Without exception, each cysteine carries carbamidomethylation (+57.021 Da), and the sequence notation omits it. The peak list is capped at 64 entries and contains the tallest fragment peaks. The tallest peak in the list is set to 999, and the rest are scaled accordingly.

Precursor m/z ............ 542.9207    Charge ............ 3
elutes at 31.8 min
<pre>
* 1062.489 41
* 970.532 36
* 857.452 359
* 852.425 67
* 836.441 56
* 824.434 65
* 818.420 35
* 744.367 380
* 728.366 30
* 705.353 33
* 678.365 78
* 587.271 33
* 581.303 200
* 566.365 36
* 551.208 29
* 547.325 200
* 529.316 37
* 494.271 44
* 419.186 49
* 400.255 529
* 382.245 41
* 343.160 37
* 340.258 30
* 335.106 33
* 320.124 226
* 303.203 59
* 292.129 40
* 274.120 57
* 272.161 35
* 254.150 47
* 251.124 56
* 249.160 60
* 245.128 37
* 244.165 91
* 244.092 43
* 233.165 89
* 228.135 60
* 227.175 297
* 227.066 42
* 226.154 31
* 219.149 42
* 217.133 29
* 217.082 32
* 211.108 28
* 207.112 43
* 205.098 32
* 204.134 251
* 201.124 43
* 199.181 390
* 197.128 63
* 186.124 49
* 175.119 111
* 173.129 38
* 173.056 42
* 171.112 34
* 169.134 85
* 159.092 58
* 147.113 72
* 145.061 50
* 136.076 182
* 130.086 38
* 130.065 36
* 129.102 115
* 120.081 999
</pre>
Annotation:
| m/z | ion |
|---|---|
| 120.081 | imm(F) |
| 129.102 | y1-18 |
| 130.086 | y1-17 |
| 145.061 | a2 |
| 147.113 | y1 |
| 169.134 | internal PV-28 |
| 173.056 | b2 |
| 186.124 | y2-18 |
| 197.128 | internal PV |
| 204.134 | y2 |
| 205.098 | internal GF |
| 217.133 | internal FP-28 |
| 228.135 | internal VQ |
| 244.092 | internal QD |
| 245.128 | internal FP |
| 254.150 | internal PVG |
| 292.129 | a3 |
| 303.203 | y3 |
| 320.124 | b3 |
| 343.160 | internal VQD |
| 382.245 | y4-18 |
| 400.255 | y4 |
| 547.325 | y5 |
| 678.365 | y6 |
| 818.420 | y8-18 |
| 836.441 | y8 |
| 1062.489 | y10-18 |
Sequence: DGFVQDEGTMFPVGK
Reliability: near certain, 99%
Modified residues: none | Molecular formula: C72H107N17O24S | Precursor error: +0.4 ppm | Intensity explained: 51% | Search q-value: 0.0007 | Protein match: Complement component C7 (C7, P10643) | Organism: Homo sapiens | Stretches of unproven order: D1-G2, V4-E7, G8-T9

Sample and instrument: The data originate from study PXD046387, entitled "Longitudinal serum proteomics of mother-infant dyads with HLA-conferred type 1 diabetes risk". In terms of species, the sample is from Homo sapiens. Protease for the digest: trypsin. Data were collected with HCD fragmentation on Q Exactive HF.